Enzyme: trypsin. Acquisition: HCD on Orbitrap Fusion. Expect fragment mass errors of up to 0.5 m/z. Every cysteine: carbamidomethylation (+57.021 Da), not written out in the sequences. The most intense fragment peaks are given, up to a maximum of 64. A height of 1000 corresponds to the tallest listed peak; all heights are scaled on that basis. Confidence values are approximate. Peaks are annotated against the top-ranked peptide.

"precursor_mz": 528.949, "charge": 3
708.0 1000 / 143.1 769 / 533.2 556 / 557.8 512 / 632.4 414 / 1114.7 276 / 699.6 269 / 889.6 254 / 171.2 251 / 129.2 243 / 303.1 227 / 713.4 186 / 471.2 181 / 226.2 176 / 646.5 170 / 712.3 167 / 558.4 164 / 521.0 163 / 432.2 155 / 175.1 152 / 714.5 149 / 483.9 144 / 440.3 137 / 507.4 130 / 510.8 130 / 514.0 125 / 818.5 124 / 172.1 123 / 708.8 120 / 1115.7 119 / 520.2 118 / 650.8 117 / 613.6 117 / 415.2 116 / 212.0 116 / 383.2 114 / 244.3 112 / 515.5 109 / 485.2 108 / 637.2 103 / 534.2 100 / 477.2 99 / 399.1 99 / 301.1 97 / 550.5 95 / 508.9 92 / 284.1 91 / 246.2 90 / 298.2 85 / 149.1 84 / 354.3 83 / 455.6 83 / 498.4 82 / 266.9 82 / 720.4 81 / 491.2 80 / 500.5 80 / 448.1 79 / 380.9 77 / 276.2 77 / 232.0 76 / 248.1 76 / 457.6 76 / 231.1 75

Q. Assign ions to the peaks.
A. 175.1 y1; 303.1 y2; 432.2 y3; 533.2 y4; 632.4 y5; 818.5 y7; 889.6 y8; 1114.7 y10; 557.8 y10^2; 650.8 y12^2; 708.0 y13^2; 171.2 b2; 471.2 b5; 477.2 b10^2; 713.4 y6-18; 500.5 y9-18^2; 143.1 a2; 415.2 y3-17 or y11^3; 534.2 y4 isotope; 1115.7 y10 isotope

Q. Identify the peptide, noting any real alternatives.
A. AVNGEPKASVVTEQR - confident, 99%

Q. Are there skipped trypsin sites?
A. Total missed: 1 (after K7).